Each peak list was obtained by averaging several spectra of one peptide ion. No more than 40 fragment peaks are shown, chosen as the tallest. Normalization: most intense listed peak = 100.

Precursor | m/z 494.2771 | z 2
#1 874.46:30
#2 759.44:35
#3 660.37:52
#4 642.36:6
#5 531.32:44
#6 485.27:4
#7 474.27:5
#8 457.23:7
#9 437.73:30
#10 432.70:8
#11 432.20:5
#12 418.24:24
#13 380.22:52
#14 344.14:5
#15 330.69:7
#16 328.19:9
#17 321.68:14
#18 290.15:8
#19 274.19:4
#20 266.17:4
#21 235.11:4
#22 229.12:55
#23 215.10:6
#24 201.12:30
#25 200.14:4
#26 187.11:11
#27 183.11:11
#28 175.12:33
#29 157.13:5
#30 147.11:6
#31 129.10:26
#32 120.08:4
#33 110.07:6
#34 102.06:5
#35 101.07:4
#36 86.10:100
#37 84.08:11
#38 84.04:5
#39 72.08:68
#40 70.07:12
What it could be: {"LDVEIKDR": "confident, 99%"}
Modifications: none
Intensity explained: 86%
Protein match: 2,3-bisphosphoglycerate-independent phosphoglycerate mutase (gpmI, P37689)
Protein's organism: Escherichia coli
Stretches of unproven order: none
Labelled peaks:
#1 874.46:30 "y7"
#2 759.44:35 "y6"
#3 660.37:52 "y5"
#4 642.36:6 "y5-H2O"
#5 531.32:44 "y4"
#6 485.27:4 "precursor-H2O 2+"
#7 474.27:5 "?"
#8 457.23:7 "b4"
#9 437.73:30 "y7 2+"
#10 432.70:8 "?"
#11 432.20:5 "?"
#12 418.24:24 "y3"
#13 380.22:52 "y6 2+"
#14 344.14:5 "internal-DVE"
#15 330.69:7 "y5 2+"
#16 328.19:9 "b3"
#17 321.68:14 "y5-H2O 2+"
#18 290.15:8 "y2"
#19 274.19:4 "?"
#20 266.17:4 "y4 2+"
#21 235.11:4 "?"
#22 229.12:55 "b2"
#23 215.10:6 "internal-DV"
#24 201.12:30 "a2"
#25 200.14:4 "?"
#26 187.11:11 "internal-DV-CO"
#27 183.11:11 "?"
#28 175.12:33 "y1"
#29 157.13:5 "?"
#30 147.11:6 "?"
#31 129.10:26 "?"
#32 120.08:4 "?"
#33 110.07:6 "?"
#34 102.06:5 "immonium E"
#35 101.07:4 "?"
#36 86.10:100 "immonium L/I"
#37 84.08:11 "immonium K-NH3"
#38 84.04:5 "immonium E-H2O"
#39 72.08:68 "immonium V"
#40 70.07:12 "?"

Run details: Sample origin: Escherichia coli. Ion dissociation was performed by HCD.